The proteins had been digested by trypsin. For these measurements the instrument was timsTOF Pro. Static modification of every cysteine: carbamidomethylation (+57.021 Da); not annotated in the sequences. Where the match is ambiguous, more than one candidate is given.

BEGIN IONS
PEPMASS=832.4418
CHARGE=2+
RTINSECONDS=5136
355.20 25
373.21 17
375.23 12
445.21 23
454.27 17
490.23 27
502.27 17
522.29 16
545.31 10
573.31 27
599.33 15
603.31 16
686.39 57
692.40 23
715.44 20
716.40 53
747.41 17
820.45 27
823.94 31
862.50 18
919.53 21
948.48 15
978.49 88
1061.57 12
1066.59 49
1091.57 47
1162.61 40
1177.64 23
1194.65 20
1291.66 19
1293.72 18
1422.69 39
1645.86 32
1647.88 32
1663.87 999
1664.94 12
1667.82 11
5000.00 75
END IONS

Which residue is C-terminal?
R, arginine.

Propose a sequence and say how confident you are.
1. KIMEAIFDLLGEER (firm)

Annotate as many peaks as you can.
445.21 int. IMEA, 490.23 y4, 502.27 b4, 545.31 a5, 573.31 b5, 603.31 y5, 686.39 b6, 716.40 y6, 948.48 b8, 978.49 y8, 1061.57 b9, 1091.57 y9, 1162.61 y10, 1291.66 y11, 1422.69 y12, 1663.87 parent

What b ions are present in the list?
b4, b5, b6, b8 and b9.

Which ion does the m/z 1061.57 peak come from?
m/z 1061.57 is assigned as b9, that is, the first 9 residues (KIMEAIFDL), charge 1+.